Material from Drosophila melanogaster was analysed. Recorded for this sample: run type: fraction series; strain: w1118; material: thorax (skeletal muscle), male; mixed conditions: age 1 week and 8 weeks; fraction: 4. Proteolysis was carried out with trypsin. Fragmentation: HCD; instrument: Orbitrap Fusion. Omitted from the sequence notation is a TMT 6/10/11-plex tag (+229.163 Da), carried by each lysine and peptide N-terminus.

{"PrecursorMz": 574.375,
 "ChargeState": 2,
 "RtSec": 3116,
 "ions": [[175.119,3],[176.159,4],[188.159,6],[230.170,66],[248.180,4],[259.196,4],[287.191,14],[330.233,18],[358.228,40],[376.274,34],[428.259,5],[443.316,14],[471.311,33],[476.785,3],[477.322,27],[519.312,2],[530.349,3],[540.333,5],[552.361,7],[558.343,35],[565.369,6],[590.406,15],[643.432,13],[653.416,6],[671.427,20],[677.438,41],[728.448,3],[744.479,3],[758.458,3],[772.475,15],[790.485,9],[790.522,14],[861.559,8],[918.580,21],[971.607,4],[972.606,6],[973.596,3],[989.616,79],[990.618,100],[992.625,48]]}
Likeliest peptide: GAISLTK - almost certain, 99%
PTMs: only the fixed ones
Share of listed intensity explained: 58%
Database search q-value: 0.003
Protein match: Ceramide transfer protein (cert, Q9Y128)
Protein positions: 83-89
Protein's organism: Drosophila melanogaster
Neutral mass: 1146.735 Da
Annotation:
whole tag	230.170
a1	259.196
b1	287.191
a2	330.233
b2	358.228
y1	376.274
a3	443.316
b3	471.311
y2	477.322
a4	530.349
b4-H2O	540.333
b4	558.343
p-H2O++	565.369
y3	590.406
a5	643.432
b5-H2O	653.416
b5	671.427
y4	677.438
a6	744.479
b6	772.475
y5	790.522
y6	861.559